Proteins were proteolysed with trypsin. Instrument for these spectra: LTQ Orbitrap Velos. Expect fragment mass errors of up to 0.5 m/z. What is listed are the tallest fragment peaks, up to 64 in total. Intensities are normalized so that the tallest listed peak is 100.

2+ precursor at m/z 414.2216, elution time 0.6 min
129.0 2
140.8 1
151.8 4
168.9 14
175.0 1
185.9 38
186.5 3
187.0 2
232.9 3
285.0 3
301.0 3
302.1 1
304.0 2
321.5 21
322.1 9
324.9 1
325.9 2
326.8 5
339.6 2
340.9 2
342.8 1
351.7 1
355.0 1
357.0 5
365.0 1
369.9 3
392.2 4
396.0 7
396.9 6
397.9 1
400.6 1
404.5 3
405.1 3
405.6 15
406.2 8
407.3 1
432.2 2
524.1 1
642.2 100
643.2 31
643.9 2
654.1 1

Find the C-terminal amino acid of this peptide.
R = arginine.

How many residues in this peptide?
It contains 7 residues.

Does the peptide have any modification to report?
No, none.

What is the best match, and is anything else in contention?
GQPLQER 90%

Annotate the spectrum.
b(2)-NH3 168.9; b(2) 185.9; y(2) 304.0; y(5)++ 321.5; b(4) 396.0; precursor-H2O++ 405.1; precursor-NH3++ 406.2; y(3) 432.2; y(5) 642.2; y(5) isotope 643.2

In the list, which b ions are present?
b2 and b4.

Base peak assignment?
That's y(5) at m/z 642.2, in other words the last 5 residues (PLQER), charge 1+.

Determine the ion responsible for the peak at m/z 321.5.
m/z 321.5 corresponds to y(5)++, i.e. the last 5 residues (PLQER), charge 2+.

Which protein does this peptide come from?
Apolipoprotein E (APOE, P02649), residues 218 to 224.